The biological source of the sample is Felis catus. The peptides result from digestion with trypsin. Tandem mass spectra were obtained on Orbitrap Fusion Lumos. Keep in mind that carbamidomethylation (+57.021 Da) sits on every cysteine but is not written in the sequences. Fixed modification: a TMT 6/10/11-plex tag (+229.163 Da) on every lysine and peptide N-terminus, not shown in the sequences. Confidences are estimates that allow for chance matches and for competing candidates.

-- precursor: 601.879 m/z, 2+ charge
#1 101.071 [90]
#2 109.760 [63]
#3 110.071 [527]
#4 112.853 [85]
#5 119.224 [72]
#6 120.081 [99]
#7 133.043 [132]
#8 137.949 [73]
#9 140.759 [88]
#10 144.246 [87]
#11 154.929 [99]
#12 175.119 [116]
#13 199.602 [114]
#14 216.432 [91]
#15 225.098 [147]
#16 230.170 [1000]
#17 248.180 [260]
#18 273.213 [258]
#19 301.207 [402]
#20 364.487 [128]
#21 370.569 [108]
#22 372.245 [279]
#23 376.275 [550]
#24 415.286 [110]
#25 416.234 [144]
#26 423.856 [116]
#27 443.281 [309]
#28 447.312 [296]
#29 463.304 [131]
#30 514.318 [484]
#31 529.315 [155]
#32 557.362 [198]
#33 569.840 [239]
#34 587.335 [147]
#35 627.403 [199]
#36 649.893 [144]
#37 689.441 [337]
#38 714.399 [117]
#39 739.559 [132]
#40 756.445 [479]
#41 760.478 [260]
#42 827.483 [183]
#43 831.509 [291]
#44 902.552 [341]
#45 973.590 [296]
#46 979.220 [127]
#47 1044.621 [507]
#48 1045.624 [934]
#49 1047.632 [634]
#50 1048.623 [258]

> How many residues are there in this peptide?
Residue count: 8.

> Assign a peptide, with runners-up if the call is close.
AAAALEAK (99%)

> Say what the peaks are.
whole tag (230.17) | a1 (273.21) | b1 (301.21) | b2 (372.25) | y1 (376.28) | a3 (415.29) | b3 (443.28) | y2 (447.31) | b4 (514.32) | b5 (627.40) | y4 (689.44) | b6 (756.45) | y5 (760.48) | b7 (827.48) | y6 (831.51) | y7 (902.55)

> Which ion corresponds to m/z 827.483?
The peak at m/z 827.483 is assigned to b7, which represents the first 7 residues (AAAALEA), charge 1+.